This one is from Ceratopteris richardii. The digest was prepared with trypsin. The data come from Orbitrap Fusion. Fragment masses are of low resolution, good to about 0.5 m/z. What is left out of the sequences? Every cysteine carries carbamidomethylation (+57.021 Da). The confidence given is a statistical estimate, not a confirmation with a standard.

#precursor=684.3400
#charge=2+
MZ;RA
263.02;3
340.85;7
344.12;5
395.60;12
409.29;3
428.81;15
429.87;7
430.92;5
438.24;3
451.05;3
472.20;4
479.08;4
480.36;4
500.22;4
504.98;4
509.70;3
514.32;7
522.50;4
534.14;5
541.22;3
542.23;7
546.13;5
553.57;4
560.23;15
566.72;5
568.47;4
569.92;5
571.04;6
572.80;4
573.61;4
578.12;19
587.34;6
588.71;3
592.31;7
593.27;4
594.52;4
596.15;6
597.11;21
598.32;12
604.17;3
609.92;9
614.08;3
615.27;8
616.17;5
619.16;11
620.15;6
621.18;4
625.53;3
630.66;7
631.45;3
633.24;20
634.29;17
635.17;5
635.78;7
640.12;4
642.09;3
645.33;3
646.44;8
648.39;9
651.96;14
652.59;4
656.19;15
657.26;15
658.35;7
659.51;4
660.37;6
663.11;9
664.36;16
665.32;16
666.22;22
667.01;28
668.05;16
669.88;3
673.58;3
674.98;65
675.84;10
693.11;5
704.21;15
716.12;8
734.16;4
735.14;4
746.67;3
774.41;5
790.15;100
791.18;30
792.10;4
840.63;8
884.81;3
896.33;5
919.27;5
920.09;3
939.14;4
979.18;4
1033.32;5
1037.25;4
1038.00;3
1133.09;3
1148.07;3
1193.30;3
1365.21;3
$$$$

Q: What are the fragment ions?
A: 395.60 -> y8++, 578.12 -> b5, 596.15 -> y6, 597.11 -> b12++, 657.26 -> b6-H2O, 658.35 -> b6-H2O M+1, 693.11 -> y7, 790.15 -> y8, 791.18 -> y8 M+1, 919.27 -> y9, 920.09 -> y9 M+1, 1037.25 -> b10, 1193.30 -> b12

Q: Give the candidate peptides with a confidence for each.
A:
- SM[Oxidation]TLEPPGAHGVR	very likely, 90%

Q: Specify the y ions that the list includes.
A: y6, y7, y8 and y9.

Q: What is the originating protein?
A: Aconitate hydratase (KP509_10G044400, A0A8T2TYH3), residues 742 to 754.

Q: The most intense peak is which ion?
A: The signal at m/z 790.15 is annotated y8: the last 8 residues (PPGAHGVR), charge 1+.

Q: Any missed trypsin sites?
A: Zero missed sites.